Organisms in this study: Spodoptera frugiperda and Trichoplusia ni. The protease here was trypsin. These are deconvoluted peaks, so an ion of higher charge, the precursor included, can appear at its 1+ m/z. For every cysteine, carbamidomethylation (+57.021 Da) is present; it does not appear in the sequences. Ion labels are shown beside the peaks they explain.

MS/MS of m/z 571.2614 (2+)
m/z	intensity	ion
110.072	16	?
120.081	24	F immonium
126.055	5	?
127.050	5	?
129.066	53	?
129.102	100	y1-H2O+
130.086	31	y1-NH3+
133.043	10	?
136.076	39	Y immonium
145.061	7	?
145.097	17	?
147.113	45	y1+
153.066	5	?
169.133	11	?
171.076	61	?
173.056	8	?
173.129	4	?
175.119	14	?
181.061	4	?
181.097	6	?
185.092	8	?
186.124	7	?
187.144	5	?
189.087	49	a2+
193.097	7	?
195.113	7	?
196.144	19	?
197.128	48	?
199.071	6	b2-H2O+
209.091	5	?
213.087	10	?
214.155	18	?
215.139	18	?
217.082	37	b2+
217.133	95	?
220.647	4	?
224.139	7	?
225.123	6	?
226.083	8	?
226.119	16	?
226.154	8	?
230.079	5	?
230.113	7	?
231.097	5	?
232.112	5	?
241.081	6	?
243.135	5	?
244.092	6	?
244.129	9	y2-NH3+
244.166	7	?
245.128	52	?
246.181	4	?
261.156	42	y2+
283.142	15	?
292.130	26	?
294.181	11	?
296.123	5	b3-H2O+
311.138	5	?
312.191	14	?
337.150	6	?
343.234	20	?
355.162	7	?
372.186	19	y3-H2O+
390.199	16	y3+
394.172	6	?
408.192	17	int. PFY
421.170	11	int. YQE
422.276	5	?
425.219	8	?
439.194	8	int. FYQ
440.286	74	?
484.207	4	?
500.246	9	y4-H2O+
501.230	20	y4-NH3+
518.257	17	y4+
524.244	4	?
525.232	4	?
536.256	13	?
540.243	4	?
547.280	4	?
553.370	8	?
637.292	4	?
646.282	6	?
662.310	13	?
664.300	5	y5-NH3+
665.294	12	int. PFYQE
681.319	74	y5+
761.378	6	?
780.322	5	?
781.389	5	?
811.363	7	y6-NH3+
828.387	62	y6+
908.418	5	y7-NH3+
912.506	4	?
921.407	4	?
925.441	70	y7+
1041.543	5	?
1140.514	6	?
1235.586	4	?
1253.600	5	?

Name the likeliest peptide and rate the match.
TDPFYQENK
Probability: 99%

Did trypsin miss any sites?
No, none.

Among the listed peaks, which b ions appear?
b2.